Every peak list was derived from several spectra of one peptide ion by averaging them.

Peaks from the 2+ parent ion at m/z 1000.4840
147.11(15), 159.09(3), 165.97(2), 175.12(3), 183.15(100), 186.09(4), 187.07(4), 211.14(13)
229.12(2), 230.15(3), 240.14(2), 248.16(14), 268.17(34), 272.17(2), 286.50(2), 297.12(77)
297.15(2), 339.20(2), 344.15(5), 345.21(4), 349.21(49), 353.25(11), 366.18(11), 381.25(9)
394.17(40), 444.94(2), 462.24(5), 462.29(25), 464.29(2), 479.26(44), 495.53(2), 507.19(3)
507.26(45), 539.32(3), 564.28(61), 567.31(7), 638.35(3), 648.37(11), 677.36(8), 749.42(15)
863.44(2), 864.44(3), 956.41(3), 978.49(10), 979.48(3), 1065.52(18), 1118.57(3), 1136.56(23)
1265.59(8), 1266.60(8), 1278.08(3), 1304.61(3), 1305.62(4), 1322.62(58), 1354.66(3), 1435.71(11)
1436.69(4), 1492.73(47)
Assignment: Q(pyro)GQ(deam)PIGLGEASNDTWITTK
Estimated probability: 0.70
Alternatives: Q(pyro)GQPIGLGEASN(deam)DTWITTK, 0.30
The site of the modification is ambiguous.
Source protein: Outer membrane lipoprotein DolP (dolP, P64596)
Taxon: Escherichia coli
Annotation for the first candidate:
147.11	y1
159.09	imm(W)
230.15	y2-H2O
248.16	y2
268.17	internal-PIG
349.21	y3
381.25	internal-PIGL
462.29	y4
567.31	internal-PIGLGE
648.37	y5
749.42	y6
978.49	y8
979.48	y8 isotope
1065.52	y9
1265.59	y11
1266.60	y11 isotope
1304.61	y12-H2O
1305.62	y12-H2O isotope
1322.62	y12
1435.71	y13
1436.69	y13 isotope
1492.73	y14

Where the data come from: organism=Escherichia coli. Peptide fragmentation: HCD.